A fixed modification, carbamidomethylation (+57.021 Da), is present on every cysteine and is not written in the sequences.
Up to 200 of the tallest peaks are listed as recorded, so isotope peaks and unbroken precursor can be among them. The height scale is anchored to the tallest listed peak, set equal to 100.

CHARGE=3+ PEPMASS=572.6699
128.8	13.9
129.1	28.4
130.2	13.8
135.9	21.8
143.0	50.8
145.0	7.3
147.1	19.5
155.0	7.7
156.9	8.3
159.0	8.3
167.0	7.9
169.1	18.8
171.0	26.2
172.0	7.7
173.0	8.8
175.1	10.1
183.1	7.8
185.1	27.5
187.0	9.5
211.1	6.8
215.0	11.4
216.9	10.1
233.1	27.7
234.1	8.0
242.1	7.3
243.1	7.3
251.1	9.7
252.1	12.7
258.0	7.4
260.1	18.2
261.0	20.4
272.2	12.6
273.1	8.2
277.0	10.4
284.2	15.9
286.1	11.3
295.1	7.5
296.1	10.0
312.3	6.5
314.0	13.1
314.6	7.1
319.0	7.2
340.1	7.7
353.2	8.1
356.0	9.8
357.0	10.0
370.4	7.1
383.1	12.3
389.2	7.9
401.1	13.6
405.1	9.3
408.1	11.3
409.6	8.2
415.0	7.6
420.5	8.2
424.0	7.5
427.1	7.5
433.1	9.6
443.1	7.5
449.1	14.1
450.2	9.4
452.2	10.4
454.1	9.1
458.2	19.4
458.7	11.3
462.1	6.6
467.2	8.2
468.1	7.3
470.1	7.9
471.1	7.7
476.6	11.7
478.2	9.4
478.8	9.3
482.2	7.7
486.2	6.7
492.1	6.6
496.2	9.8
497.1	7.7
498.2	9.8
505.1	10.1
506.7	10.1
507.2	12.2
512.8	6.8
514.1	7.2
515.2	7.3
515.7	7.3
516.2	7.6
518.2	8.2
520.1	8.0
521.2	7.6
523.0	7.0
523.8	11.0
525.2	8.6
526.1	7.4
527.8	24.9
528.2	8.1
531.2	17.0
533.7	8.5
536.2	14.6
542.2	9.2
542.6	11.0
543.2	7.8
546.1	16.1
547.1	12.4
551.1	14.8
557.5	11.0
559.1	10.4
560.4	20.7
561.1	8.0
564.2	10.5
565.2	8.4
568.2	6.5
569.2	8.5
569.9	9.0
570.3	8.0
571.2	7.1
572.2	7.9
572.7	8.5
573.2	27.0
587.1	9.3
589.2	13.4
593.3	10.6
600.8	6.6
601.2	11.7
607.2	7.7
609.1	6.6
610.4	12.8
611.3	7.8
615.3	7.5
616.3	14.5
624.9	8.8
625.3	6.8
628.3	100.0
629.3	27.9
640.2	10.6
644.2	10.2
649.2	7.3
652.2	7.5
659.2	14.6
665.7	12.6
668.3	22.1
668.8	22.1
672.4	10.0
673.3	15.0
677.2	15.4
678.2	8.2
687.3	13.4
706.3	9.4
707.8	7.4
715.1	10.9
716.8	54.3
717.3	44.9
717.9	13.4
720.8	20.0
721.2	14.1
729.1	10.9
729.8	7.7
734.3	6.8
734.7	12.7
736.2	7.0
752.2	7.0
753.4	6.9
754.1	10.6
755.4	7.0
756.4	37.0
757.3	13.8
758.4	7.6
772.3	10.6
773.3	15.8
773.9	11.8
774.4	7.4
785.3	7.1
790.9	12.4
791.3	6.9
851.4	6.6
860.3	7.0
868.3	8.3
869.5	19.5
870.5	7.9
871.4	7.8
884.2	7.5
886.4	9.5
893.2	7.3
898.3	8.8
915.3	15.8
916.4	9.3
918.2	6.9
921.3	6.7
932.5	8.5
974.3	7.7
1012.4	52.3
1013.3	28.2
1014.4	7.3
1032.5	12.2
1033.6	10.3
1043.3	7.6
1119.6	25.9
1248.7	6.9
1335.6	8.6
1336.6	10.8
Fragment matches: 147.1 is y1 +K, 260.1 is y2 +L, 531.2 is y5 +GTI, 628.3 is y6 +P, 756.4 is y7 +K, 869.5 is y8 +I, 1032.5 is y9 +Y, 1119.6 is y10 +S, 560.4 is y10^2, 1248.7 is y11 +E, 624.9 is y11^2, 1335.6 is y12 +S, 668.3 is y12^2, 716.8 is y13^2 +P, 171.0 is b2 +GI, 284.2 is b3 +L, 593.3 is b11^2, 672.4 is b13^2 +GT, 242.1 is y2-H2O, 143.0 is a2, 135.9 is imm. Y, 629.3 is y6 iso1, 757.3 is y7 iso1, 870.5 is y8 iso1
Match: GILPSESYIKPGTILK
P(correct): 0.99
Molecular formula: C80H134N18O23
Theoretical neutral mass: 1714.9869 Da
Intensity explained: 23%
Source protein: Cofactor assembly of complex C subunit B (Tery_0953, Q117I1)
Protein positions: 122-137
Order not shown by the fragments: G1-I2, G12-T13

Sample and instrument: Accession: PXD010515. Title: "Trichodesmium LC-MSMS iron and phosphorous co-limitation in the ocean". The sample was sourced from Trichodesmium erythraeum IMS101. Protease for the digest: trypsin. Spectra from Orbitrap Fusion. Fragment tolerance: 0.5 m/z.